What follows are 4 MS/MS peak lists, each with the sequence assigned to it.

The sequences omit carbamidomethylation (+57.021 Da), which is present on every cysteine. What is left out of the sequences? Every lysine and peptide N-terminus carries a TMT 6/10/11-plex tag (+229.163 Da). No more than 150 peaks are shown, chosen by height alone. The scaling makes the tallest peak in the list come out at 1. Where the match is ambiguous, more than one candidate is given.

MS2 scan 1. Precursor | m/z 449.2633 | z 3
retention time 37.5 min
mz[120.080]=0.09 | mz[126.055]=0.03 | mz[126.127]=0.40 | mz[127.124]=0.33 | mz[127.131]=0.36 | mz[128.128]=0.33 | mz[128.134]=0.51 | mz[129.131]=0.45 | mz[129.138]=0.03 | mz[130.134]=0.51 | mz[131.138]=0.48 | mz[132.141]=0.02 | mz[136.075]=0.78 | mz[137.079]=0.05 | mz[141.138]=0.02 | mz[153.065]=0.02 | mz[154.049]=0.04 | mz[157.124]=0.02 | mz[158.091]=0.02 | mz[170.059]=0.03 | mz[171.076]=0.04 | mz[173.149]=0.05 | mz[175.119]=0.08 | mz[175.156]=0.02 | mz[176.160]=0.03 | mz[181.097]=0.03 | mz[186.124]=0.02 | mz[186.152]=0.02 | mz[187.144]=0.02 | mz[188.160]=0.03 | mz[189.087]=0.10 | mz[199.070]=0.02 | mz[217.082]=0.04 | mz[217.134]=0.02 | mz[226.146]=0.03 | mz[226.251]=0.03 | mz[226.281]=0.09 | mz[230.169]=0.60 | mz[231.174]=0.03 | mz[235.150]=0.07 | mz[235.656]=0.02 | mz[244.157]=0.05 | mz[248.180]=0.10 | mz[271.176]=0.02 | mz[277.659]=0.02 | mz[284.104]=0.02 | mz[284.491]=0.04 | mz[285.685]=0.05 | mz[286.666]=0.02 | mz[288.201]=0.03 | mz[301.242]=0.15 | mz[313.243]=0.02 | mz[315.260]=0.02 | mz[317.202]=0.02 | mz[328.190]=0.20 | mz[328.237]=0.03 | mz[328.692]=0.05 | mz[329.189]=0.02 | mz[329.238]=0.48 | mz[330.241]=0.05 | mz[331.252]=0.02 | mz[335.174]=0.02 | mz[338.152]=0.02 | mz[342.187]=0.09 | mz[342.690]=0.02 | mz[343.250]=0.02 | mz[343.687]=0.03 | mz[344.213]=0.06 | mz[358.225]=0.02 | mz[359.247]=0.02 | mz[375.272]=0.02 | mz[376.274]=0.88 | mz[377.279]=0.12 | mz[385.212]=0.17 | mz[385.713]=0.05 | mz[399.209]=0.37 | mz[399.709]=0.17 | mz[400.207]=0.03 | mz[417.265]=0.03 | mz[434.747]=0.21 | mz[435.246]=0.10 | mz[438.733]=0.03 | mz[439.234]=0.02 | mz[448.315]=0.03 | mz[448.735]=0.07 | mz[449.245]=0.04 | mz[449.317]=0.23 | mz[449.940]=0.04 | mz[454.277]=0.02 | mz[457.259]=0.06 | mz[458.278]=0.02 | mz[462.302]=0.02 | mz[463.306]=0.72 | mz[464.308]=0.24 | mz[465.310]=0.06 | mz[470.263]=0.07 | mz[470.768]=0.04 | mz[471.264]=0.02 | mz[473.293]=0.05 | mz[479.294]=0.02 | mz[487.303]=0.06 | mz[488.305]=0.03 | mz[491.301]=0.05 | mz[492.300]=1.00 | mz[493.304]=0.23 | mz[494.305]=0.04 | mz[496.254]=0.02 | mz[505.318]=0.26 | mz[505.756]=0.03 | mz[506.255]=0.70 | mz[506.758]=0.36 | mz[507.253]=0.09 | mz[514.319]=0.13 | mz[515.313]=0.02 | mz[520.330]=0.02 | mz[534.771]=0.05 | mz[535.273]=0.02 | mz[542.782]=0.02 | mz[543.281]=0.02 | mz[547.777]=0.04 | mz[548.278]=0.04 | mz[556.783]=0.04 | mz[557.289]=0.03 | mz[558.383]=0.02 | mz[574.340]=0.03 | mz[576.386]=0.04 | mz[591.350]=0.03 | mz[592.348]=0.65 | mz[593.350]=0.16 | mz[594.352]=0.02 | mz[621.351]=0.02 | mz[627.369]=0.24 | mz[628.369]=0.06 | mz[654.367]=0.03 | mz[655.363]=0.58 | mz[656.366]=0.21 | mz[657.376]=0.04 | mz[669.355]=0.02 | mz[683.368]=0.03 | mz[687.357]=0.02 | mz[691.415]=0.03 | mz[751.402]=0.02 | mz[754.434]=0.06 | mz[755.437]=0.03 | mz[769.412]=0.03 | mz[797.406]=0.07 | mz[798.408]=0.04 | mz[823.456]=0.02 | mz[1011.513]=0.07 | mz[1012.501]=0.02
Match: VYYVSEK [99%]
Labelled peaks: 126.127 -> reporter ion, 127.124 -> reporter ion, 127.131 -> reporter ion, 128.128 -> reporter ion, 128.134 -> reporter ion, 129.131 -> reporter ion, 129.138 -> reporter ion, 130.134 -> reporter ion, 131.138 -> reporter ion, 132.141 -> reporter ion 13C, 136.075 -> imm. Y, 137.079 -> imm. Y 13C, 189.087 -> internal SE-CO, 199.070 -> internal SE-H2O, 217.082 -> internal SE, 230.169 -> whole tag, 231.174 -> whole tag 13C, 244.157 -> y2-H2O++, 301.242 -> a1, 329.238 -> b1, 330.241 -> b1 13C, 359.247 -> y1-NH3, 376.274 -> y1, 377.279 -> y1 13C, 487.303 -> y2-H2O, 488.305 -> y2-H2O 13C, 492.300 -> b2, 493.304 -> b2 13C, 494.305 -> b2 13C2, 505.318 -> y2, 574.340 -> y3-H2O, 592.348 -> y3, 593.350 -> y3 13C, 594.352 -> y3 13C2, 627.369 -> a3, 628.369 -> a3 13C, 655.363 -> b3, 656.366 -> b3 13C, 691.415 -> y4, 754.434 -> b4, 755.437 -> b4 13C, 823.456 -> b5-H2O

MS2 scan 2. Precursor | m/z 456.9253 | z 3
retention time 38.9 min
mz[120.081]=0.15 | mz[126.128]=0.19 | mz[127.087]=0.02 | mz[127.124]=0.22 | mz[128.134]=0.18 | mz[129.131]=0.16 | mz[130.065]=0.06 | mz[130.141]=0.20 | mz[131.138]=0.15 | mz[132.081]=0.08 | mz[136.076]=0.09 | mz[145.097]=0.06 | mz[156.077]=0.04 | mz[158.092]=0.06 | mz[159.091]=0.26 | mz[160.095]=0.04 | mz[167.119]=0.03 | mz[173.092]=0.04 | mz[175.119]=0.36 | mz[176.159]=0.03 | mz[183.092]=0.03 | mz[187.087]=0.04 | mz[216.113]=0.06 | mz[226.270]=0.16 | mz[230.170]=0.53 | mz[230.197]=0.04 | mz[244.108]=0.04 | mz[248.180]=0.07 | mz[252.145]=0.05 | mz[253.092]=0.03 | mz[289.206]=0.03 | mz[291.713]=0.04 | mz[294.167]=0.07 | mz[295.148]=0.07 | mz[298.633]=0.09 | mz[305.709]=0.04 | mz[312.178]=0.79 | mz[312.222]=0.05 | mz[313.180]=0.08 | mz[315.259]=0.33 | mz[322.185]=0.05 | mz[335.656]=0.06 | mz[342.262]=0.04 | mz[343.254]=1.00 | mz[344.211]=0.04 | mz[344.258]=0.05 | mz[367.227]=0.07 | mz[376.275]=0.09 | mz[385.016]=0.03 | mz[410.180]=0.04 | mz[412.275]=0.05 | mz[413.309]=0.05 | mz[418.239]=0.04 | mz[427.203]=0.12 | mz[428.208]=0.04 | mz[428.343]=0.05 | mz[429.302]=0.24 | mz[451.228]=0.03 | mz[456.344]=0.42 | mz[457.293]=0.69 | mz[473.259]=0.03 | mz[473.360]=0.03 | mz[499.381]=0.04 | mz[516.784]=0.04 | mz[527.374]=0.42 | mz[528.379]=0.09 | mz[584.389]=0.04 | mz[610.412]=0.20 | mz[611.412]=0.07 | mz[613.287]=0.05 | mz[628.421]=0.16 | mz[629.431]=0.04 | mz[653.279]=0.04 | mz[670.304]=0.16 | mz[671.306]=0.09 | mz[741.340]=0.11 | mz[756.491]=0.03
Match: ILATAGWDHR [99%]
Labelled peaks: 126.128 -> reporter ion, 127.124 -> reporter ion, 128.134 -> reporter ion, 129.131 -> reporter ion, 130.141 -> reporter ion, 131.138 -> reporter ion, 145.097 -> internal AT-CO, 158.092 -> y1-NH3, 159.091 -> imm. W, 160.095 -> imm. W 13C, 173.092 -> internal AT, 175.119 -> y1, 216.113 -> internal GW-CO, 230.170 -> whole tag, 244.108 -> internal GW, 253.092 -> internal DH, 294.167 -> y2-H2O, 295.148 -> y2-NH3, 298.633 -> y4-NH3++, 312.178 -> y2, 313.180 -> y2 13C, 315.259 -> a1, 335.656 -> y5++, 343.254 -> b1, 344.258 -> b1 13C, 410.180 -> y3-NH3, 427.203 -> y3, 428.208 -> y3 13C, 428.343 -> a2, 499.381 -> a3, 527.374 -> b3, 528.379 -> b3 13C, 610.412 -> b4-H2O, 611.412 -> b4-H2O 13C, 613.287 -> y4, 628.421 -> b4, 653.279 -> y5-NH3, 670.304 -> y5, 671.306 -> y5 13C, 741.340 -> y6

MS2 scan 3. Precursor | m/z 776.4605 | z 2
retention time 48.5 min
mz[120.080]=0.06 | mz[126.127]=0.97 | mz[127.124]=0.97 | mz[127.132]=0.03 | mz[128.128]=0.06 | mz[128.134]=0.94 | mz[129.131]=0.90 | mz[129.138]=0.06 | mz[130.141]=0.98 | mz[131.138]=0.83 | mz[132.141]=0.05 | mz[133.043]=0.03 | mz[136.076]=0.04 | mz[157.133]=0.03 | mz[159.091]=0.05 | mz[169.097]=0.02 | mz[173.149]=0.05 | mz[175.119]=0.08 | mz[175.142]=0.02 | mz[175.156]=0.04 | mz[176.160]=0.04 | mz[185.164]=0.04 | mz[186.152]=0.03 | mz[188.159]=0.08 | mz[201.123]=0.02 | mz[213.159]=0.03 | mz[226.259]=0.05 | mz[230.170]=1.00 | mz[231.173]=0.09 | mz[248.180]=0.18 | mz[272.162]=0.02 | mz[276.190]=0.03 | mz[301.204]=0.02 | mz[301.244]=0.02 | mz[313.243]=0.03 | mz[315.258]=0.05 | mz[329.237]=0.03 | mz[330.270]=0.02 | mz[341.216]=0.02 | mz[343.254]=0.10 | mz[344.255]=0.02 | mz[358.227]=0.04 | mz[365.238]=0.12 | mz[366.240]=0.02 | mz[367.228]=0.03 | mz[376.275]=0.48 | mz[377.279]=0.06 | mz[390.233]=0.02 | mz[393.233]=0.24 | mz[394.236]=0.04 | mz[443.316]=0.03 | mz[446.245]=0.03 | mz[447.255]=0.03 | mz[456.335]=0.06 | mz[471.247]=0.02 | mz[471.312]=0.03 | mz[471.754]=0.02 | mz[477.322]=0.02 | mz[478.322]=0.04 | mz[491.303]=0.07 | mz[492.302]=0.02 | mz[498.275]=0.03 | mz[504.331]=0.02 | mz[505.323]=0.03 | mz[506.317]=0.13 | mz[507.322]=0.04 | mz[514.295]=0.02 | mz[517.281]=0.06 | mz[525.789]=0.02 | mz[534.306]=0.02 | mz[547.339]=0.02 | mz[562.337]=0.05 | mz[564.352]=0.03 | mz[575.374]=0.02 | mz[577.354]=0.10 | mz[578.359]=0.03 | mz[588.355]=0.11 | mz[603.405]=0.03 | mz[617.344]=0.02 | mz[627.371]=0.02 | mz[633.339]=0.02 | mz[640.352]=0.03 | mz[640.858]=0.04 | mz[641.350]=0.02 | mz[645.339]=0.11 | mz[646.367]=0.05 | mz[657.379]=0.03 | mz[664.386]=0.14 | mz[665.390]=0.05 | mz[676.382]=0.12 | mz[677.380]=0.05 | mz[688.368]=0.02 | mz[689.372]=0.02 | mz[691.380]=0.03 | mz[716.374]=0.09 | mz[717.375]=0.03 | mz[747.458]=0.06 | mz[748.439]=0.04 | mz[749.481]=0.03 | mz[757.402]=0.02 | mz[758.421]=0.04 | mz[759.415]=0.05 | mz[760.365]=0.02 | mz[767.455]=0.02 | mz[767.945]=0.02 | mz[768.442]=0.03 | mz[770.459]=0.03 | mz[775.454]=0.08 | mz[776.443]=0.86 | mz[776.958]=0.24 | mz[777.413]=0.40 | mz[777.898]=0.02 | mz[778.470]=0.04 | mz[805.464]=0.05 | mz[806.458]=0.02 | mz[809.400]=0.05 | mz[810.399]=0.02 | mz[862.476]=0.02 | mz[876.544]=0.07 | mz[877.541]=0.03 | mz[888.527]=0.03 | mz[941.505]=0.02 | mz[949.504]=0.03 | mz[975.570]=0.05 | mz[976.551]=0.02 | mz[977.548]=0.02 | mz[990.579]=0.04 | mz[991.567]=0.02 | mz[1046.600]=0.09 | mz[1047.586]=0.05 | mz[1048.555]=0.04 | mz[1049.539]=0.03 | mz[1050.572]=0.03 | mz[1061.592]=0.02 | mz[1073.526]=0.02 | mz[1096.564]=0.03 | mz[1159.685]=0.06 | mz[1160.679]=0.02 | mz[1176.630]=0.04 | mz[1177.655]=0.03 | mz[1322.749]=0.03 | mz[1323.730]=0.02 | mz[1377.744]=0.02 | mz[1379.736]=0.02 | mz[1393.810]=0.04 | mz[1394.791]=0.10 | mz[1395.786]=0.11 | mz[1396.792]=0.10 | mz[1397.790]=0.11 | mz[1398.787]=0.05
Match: YIASLVNADK [99%]
Labelled peaks: 126.127 -> reporter ion, 127.124 -> reporter ion, 127.132 -> reporter ion, 128.128 -> reporter ion, 128.134 -> reporter ion, 129.131 -> reporter ion, 129.138 -> reporter ion, 130.141 -> reporter ion, 131.138 -> reporter ion, 132.141 -> reporter ion 13C, 136.076 -> imm. Y, 230.170 -> whole tag, 231.173 -> whole tag 13C, 272.162 -> internal IAS, 365.238 -> a1, 366.240 -> a1 13C, 376.275 -> y1, 377.279 -> y1 13C, 393.233 -> b1, 394.236 -> b1 13C, 478.322 -> a2, 491.303 -> y2, 492.302 -> y2 13C, 506.317 -> b2, 507.322 -> b2 13C, 562.337 -> y3, 577.354 -> b3, 578.359 -> b3 13C, 664.386 -> b4, 665.390 -> b4 13C, 676.382 -> y4, 677.380 -> y4 13C, 758.421 -> y5-NH3, 767.455 -> p-H2O++, 767.945 -> p-NH3++, 768.442 -> p-NH3++ 13C, 876.544 -> b6, 877.541 -> b6 13C, 888.527 -> y6, 975.570 -> y7, 990.579 -> b7, 1046.600 -> y8, 1159.685 -> y9, 1160.679 -> y9 13C

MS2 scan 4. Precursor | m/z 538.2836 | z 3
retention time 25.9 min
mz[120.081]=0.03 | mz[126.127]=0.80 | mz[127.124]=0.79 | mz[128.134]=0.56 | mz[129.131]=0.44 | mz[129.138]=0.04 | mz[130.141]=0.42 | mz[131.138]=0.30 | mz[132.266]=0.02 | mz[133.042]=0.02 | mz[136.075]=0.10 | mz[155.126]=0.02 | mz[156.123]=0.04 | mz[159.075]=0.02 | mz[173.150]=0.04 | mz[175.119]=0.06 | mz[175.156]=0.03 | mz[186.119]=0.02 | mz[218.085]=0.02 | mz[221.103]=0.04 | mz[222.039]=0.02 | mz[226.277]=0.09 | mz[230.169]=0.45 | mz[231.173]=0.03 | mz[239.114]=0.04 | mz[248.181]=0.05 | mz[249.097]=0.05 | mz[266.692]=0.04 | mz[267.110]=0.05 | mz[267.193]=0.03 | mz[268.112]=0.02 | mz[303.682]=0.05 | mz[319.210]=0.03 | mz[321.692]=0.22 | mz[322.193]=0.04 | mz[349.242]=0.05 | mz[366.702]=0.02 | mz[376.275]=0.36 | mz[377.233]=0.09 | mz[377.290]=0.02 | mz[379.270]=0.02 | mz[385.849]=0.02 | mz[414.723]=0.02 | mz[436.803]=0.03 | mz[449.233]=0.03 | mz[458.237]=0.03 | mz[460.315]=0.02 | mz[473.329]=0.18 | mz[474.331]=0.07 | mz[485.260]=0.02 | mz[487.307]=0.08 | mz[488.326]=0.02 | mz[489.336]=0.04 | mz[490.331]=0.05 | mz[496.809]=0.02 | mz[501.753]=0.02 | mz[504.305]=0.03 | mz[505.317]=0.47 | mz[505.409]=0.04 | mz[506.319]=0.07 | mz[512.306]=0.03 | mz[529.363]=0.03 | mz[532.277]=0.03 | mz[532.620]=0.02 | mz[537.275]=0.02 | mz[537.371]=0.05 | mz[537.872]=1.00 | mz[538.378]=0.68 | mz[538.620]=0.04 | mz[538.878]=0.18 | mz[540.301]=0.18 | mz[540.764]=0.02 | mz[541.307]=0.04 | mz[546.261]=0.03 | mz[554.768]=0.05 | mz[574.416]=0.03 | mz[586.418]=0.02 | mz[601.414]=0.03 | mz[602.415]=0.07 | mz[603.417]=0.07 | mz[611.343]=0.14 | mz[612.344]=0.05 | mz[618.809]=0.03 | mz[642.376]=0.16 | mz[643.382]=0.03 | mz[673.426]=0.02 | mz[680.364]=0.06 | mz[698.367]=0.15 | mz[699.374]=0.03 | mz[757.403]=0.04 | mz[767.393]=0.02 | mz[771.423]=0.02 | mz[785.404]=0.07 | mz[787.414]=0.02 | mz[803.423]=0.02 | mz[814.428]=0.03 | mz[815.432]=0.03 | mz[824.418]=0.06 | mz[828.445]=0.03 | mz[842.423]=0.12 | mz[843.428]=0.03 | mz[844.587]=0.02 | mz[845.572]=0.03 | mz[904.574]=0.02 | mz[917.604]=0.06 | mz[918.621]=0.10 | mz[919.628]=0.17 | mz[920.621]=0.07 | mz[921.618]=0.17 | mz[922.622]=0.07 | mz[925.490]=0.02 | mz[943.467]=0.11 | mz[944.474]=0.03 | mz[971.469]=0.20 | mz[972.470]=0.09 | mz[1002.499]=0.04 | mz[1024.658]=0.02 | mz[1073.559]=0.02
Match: FYASSGEHEK [99%]
Labelled peaks: 120.081 -> imm. F, 126.127 -> reporter ion, 127.124 -> reporter ion, 128.134 -> reporter ion, 129.131 -> reporter ion, 129.138 -> reporter ion, 130.141 -> reporter ion, 131.138 -> reporter ion, 136.075 -> imm. Y, 159.075 -> internal AS, 230.169 -> whole tag, 231.173 -> whole tag 13C, 239.114 -> internal EH-CO, 249.097 -> internal EH-H2O, 267.110 -> internal EH, 268.112 -> internal EH 13C, 321.692 -> y3++, 322.193 -> y3++ 13C, 349.242 -> a1, 376.275 -> y1, 377.233 -> b1, 414.723 -> y5++, 449.233 -> y6-H2O++, 458.237 -> y6++, 487.307 -> y2-H2O, 501.753 -> y7++, 505.317 -> y2, 506.319 -> y2 13C, 512.306 -> a2, 532.277 -> p-H2O+++, 540.301 -> b2, 541.307 -> b2 13C, 554.768 -> b8++, 611.343 -> b3, 612.344 -> b3 13C, 618.809 -> y9++, 642.376 -> y3, 643.382 -> y3 13C, 680.364 -> b4-H2O, 698.367 -> b4, 699.374 -> b4 13C, 757.403 -> a5, 767.393 -> b5-H2O, 771.423 -> y4, 785.404 -> b5, 814.428 -> a6, 824.418 -> b6-H2O, 828.445 -> y5, 842.423 -> b6, 843.428 -> b6 13C, 943.467 -> a7, 944.474 -> a7 13C, 971.469 -> b7, 972.470 -> b7 13C, 1002.499 -> y7, 1073.559 -> y8

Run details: The sample under study is from Homo sapiens. Sample details: strain: SaOS-2; material: osteosarcoma cells; tmt mix: MST4 overexpression and empty vector control, three replicates each. Peptides were generated by digestion with trypsin. Fragmentation: HCD; instrument: Orbitrap Fusion.